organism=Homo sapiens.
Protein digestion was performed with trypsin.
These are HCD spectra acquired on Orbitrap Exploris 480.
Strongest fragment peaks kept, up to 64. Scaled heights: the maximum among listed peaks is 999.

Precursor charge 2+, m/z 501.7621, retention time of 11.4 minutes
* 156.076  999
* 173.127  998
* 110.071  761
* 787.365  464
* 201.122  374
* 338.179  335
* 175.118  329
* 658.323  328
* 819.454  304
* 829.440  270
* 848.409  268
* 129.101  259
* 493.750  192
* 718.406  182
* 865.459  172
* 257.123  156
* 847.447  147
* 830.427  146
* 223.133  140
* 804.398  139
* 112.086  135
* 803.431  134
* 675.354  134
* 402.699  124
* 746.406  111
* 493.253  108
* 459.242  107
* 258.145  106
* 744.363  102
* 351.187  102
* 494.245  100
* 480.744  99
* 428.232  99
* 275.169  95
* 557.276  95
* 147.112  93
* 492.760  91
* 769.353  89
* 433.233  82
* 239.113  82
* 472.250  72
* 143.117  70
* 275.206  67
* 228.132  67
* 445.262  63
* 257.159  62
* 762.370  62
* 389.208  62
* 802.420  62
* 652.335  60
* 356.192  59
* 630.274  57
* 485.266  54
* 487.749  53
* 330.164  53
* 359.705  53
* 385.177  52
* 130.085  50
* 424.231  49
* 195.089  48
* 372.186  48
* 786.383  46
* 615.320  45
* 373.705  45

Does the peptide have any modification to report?
The answer is no.

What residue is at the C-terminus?
Histidine (H)

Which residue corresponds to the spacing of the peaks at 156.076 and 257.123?
The residue matching the gap of 101.047 is threonine (T), residue mass 101.048.

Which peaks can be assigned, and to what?
156.076 -> y1 +H, 257.123 -> y2 +T, 385.177 -> y4 +GA, 652.335 -> y7 +PGI, 865.459 -> y9 +GR, 433.233 -> y9(2+), 195.089 -> b2 +HG, 351.187 -> b3 +R, 746.406 -> b8, 373.705 -> b8(2+), 847.447 -> b9 +T, 424.231 -> b9(2+), 239.113 -> y2-18, 829.440 -> b9-18, 830.427 -> b9-17, 718.406 -> a8, 819.454 -> a9, 492.760 -> prec-18(2+), 493.253 -> prec-17(2+), 228.132 -> GIG internal, 110.071 -> Imm-H, 112.086 -> Imm-R-17

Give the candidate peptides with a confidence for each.
HGRPGIGATH - 0.99

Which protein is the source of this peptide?
Small ribosomal subunit protein uS19 (RPS15, P62841), residues 128 to 137.